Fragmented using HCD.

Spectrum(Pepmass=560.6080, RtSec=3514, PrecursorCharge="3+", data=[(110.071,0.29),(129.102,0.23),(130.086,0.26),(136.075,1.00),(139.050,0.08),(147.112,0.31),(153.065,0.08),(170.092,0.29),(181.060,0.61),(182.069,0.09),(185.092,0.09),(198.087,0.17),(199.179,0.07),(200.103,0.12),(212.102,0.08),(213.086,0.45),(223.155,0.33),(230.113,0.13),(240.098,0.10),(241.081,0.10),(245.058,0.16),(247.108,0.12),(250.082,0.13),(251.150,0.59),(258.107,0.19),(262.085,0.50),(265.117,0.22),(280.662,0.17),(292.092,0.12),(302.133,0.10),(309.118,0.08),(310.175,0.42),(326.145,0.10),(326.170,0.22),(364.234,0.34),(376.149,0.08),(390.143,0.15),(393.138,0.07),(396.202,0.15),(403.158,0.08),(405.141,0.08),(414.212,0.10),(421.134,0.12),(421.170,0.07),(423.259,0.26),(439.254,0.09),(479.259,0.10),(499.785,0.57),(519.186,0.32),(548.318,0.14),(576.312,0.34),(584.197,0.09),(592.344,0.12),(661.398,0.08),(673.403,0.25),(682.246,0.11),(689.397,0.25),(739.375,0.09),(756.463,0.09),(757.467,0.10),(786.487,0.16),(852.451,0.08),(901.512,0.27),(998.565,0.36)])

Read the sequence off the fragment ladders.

At charge 3+, a precursor m/z of 560.6080 gives a neutral mass of 1678.802 Da.

From the C-terminus, the y series, with water plus one proton (19.018) as its origin:
y1 147.112: +128.094 = K
y2 310.175: +163.063 = Y
y3 423.259: +113.084 = L/I
y5 673.403: +250.144 = possibly H + L/I
y6 786.487: +113.084 = L/I
y7 901.512: +115.025 = D
y8 998.565: +97.053 = P
Delta mass, final y ion to intact peptide (MH+): 681.24 = residues not identified by this step

b series from the N-terminal end, starting value H+ (1.007):
b2 262.085: +261.078 = possibly C(+57.02) + T, or M(+15.99) + N
b3 390.143: +128.058 = Q
b4 519.186: +129.043 = E
b5 682.246: +163.060 = Y

These steps get as far as <261.078>QEYPDL<250.144>LYK, leaving the gaps open. Leu and Ile weigh the same, so both are written L.

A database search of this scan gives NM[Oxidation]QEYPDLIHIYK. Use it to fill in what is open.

- NM[Oxidation]: calculated 261.078, observed 261.078
- IH: calculated 250.143, observed 250.144
The peptide's calculated mass is 1678.802 Da.

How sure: 99%
Ions assigned:
mz,ion
136.075,Imm-Y
251.150,IH internal
499.785,y8²⁺
262.085,b2
213.086,PD internal
310.175,y2
998.565,y8
364.234,LIH internal
576.312,PDLIH internal
223.155,IH-CO internal
519.186,b4
147.112,y1
110.071,Imm-H
901.512,y7
423.259,y3
130.086,y1-NH3
673.403,y5
689.397,PDLIHI internal
129.102,y1-H2O
326.170,PDL internal
258.107,QE internal
280.662,y4²⁺
198.087,b2-CH4SO
245.058,b2-NH3
786.487,y6
390.143,b3
230.113,QE-CO internal
682.246,b5
479.259,DLIH internal
414.212,HIY internal
240.098,QE-H2O internal
326.145,b3-CH4SO
185.092,PD-CO internal
439.254,PDLI internal
405.141,M[Oxidation]QE internal
376.149,YPD internal
403.158,QEY-H2O internal
421.170,QEY internal